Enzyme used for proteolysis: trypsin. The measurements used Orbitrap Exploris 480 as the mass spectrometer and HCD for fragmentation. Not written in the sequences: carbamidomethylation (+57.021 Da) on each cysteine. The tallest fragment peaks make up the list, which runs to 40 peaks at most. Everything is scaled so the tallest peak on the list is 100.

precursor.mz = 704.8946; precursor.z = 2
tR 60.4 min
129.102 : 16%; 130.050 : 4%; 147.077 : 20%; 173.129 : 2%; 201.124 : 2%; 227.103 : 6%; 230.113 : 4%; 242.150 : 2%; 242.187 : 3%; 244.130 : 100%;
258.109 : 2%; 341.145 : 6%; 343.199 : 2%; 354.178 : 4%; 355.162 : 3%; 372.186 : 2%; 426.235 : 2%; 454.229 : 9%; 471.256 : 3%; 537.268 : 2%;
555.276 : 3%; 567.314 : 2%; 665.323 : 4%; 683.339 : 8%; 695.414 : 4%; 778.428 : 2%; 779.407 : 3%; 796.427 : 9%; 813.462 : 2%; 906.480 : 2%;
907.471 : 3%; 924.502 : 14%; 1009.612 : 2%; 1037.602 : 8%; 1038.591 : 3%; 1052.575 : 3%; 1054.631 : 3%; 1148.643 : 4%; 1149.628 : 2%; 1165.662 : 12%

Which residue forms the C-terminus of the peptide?
Glutamine (Q)

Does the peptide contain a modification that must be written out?
No, there is none to report.

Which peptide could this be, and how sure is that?
LKPDQITQIQPQ [99%]

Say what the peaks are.
244.130: y2 | 147.077: y1 | 1165.662: b10 | 454.229: internal PDQI | 683.339: internal PDQITQ | 1037.602: b9 | 341.145: internal PDQ | 227.103: y2-NH3 | 354.178: y3-H2O | 695.414: b6 | 1148.643: b10-NH3 | 230.113: internal TQ | 130.050: y1-NH3 | 242.187: b2 | 471.256: internal QITQ | 555.276: internal PDQIT | 355.162: y3-NH3 | 242.150: internal QI | 343.199: internal QIT | 1009.612: a9 | 372.186: y3

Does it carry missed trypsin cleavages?
No missed sites.

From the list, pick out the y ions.
y1, y2 and y3.

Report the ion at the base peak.
For m/z 244.130, the assignment is y2: the last 2 residues (PQ), charge 1+.

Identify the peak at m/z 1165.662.
m/z 1165.662 is due to b10, that is, the first 10 residues (LKPDQITQIQ), charge 1+.